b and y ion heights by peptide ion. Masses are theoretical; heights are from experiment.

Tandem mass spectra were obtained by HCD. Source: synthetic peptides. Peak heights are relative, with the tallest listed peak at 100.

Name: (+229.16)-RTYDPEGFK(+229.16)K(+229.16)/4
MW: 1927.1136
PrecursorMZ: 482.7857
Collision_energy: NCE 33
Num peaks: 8
244.163 1 b2^2
376.276 1 y1
383.208 100 b4^2
388.578 2 y6^3
469.315 8 y4^2
533.837 3 y5^2
582.363 79 y6^2
765.409 2 b4

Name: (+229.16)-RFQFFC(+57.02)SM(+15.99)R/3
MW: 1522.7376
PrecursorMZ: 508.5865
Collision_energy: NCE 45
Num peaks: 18
175.119 100 y1
193.639 36 b1^2
267.173 9 b2^2
322.154 1 y2
331.203 46 b3^2
386.271 16 b1
404.737 48 b4^2
409.186 3 y3
478.271 49 b5^2
533.340 92 b2
558.287 26 b6^2
569.217 3 y4
601.803 5 b7^2
661.398 17 b3
716.285 1 y5
808.467 23 b4
955.535 11 b5
1115.566 1 b6

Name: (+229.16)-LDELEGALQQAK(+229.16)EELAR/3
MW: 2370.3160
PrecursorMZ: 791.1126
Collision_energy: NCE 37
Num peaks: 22
175.119 86 y1
343.254 43 b1
359.240 43 y3
458.281 100 b2
488.283 29 y4
523.314 14 y7^2
587.324 71 b3
651.372 14 y9^2
700.408 43 b4
707.914 14 y10^2
771.944 43 y12^2
829.450 43 b5
836.465 14 y13^2
886.472 43 b6
893.007 14 y14^2
942.528 14 b13^2
957.509 100 b7
1007.049 29 b14^2
1015.042 29 y16^2
1045.620 14 y7
1070.593 29 b8
1099.109 29 b16^2

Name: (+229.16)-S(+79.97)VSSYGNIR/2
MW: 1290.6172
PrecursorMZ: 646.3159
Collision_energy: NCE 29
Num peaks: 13
175.119 99 y1
288.203 13 y2
397.169 100 b1
402.246 7 y3
459.267 27 y4
496.237 8 b2
622.331 43 y5
709.363 44 y6
796.395 69 y7
890.386 11 b6
895.463 89 y8
1004.429 28 b7
1117.513 18 b8

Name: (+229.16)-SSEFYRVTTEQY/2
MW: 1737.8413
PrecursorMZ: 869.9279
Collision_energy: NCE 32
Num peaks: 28
182.081 8 y1
310.140 13 y2
317.202 28 b1
404.234 14 b2
439.182 2 y3
500.258 39 b6^2
533.277 49 b3
540.230 2 y4
549.793 6 b7^2
600.317 10 b8^2
641.278 2 y5
650.840 10 b9^2
680.345 57 b4
715.362 100 b10^2
740.346 1 y6
779.391 93 b11^2
843.409 30 b5
896.447 11 y7
999.510 6 b6
1059.510 11 y8
1098.578 2 b7
1199.626 3 b8
1206.579 27 y9
1300.673 3 b9
1335.622 11 y10
1422.654 30 y11
1429.716 10 b10
1557.775 2 b11

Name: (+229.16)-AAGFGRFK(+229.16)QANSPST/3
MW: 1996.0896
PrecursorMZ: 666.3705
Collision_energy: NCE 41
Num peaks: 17
120.066 15 y1
207.098 27 y2
301.207 100 b1
304.150 92 y3
372.244 47 b2
391.182 16 y4
395.232 19 b6^2
429.266 64 b3
576.334 43 b4
633.356 67 b5
647.395 10 b8^2
711.424 29 b9^2
746.943 27 b10^2
803.965 70 b11^2
847.481 37 b12^2
848.952 23 y14^2
936.525 27 b7

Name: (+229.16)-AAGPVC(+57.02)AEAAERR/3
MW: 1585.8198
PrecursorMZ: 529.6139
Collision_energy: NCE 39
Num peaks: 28
166.114 100 y2^2
175.119 49 y1
230.635 1 y3^2
266.154 5 y4^2
301.207 12 b1
301.672 46 y5^2
331.220 10 y2
366.193 5 y6^2
372.244 10 b2
401.712 8 y7^2
429.266 92 b3
460.263 2 y3
481.727 9 y8^2
526.319 3 b4
531.300 4 y4
579.788 4 y10^2
602.337 6 y5
608.299 6 y11^2
625.387 28 b5
643.817 8 y12^2
706.861 7 b12^2
731.379 3 y6
785.418 10 b6
802.417 3 y7
856.455 3 b7
962.447 2 y8
985.497 3 b8
1256.614 1 b11

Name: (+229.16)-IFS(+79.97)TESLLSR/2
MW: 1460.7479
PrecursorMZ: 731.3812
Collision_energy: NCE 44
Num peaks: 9
175.119 83 y1
262.151 19 y2
343.254 100 b1
375.235 10 y3
488.319 9 y4
490.323 23 b2
575.351 39 y5
704.394 8 y6
805.441 12 y7

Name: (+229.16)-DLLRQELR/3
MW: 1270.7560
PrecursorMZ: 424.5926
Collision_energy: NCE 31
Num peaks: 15
175.119 52 y1
273.156 2 y4^2
288.203 81 y2
345.197 56 b1
351.206 5 y5^2
364.237 31 b4^2
407.748 5 y6^2
417.246 12 y3
428.266 14 b5^2
458.281 58 b2
464.290 73 y7^2
492.787 100 b6^2
545.304 26 y4
549.329 21 b7^2
571.365 15 b3

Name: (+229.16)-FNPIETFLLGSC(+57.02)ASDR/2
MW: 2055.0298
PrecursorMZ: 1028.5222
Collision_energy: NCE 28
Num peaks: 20
175.119 69 y1
377.239 48 b1
448.215 6 y4
491.282 100 b2
588.334 6 b3
701.418 24 b4
752.299 32 y7
830.461 29 b5
865.383 22 y8
931.509 13 b6
978.467 16 y9
1078.577 14 b7
1125.536 15 y10
1191.661 24 b8
1226.583 31 y11
1304.745 31 b9
1355.626 18 y12
1565.763 44 y14
1679.806 18 y15
1881.925 9 b15

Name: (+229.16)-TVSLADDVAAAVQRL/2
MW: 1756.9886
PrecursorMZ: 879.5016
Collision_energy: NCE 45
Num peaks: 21
132.102 4 y1
288.203 13 y2
331.218 100 b1
416.262 7 y3
430.286 48 b2
515.330 5 y4
517.318 65 b3
586.367 7 y5
630.402 43 b4
657.404 6 y6
701.440 17 b5
728.441 8 y7
816.466 23 b6
827.510 53 y8
931.493 93 b7
942.537 28 y9
1030.562 14 b8
1101.599 8 b9
1128.601 9 y11
1172.636 4 b10
1328.717 6 y13